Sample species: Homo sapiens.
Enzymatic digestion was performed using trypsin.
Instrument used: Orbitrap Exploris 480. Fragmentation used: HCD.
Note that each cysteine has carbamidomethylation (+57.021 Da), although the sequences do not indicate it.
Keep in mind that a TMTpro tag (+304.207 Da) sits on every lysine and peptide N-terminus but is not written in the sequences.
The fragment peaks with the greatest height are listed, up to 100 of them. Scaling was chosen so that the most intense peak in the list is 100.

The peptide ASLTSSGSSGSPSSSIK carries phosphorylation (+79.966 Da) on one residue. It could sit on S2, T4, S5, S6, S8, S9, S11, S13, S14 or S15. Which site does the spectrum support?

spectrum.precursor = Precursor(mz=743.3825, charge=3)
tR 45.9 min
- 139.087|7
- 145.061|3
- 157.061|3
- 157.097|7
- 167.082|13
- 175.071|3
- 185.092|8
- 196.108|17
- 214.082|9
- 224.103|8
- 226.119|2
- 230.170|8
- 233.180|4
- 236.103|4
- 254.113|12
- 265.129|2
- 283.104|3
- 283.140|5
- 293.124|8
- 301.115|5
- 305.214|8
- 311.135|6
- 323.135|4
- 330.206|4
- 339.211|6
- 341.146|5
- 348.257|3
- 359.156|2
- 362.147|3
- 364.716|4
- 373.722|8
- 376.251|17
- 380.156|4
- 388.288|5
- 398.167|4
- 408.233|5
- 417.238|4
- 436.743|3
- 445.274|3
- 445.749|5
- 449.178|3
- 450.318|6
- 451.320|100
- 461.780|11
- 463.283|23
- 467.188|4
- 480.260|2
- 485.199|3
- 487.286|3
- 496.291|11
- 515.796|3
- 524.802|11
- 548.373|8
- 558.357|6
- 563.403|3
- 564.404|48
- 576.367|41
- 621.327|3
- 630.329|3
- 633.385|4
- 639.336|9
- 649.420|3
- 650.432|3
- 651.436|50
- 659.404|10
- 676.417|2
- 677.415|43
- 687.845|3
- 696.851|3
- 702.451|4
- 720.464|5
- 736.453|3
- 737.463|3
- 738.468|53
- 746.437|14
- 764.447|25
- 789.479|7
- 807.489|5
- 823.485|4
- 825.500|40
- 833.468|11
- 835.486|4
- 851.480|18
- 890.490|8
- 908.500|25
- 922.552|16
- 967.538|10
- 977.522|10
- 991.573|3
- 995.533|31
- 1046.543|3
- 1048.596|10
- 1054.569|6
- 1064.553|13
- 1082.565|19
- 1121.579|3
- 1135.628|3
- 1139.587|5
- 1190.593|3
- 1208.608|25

The modification is placed on S11, which gives ASLTSSGSSGS[Phospho]PSSSIK. Ion(s) b9 at 1082.565 and b10 at 1139.587: match for S11, no match for S9. S11 accounts for y6 2+ at 461.780, y5 at 825.500 and y6 at 922.552, which S13 cannot do. When tested against b8 at 995.533, b9 at 1082.565 and b10 at 1139.587, the placement at S11 holds and the placement at S8 does not.

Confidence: 99%
Marked peaks: 451.320: y1, 564.404: y2, 651.436: y3, 738.468: y4, 825.500: y5, 922.552: y6, 461.780: y6 2+, 376.251: b1, 463.283: b2, 576.367: b3, 677.415: b4, 764.447: b5, 851.480: b6, 908.500: b7, 995.533: b8, 1082.565: b9, 1139.587: b10, 720.464: y4-H2O, 807.489: y5-H2O, 991.573: y7-H3PO4, 496.291: y7-H3PO4 2+, 1048.596: y8-H3PO4, 524.802: y8-H3PO4 2+, 1135.628: y9-H3PO4, 445.274: b2-H2O, 558.357: b3-H2O, 659.404: b4-H2O, 746.437: b5-H2O, 833.468: b6-H2O, 890.490: b7-H2O, 977.522: b8-H2O, 1064.553: b9-H2O, 1121.579: b10-H2O, 1208.608: b11-H3PO4, 348.257: a1, 548.373: a3, 649.420: a4, 736.453: a5, 823.485: a6, 967.538: a8, 1054.569: a9, 145.061: int. SG, 157.061: int. SS-H2O, 157.097: int. PS-CO, 167.082: int. PS-H2O, 175.071: int. SS, 185.092: int. PS, 359.156: int. PSSS, 305.214: cleaved tag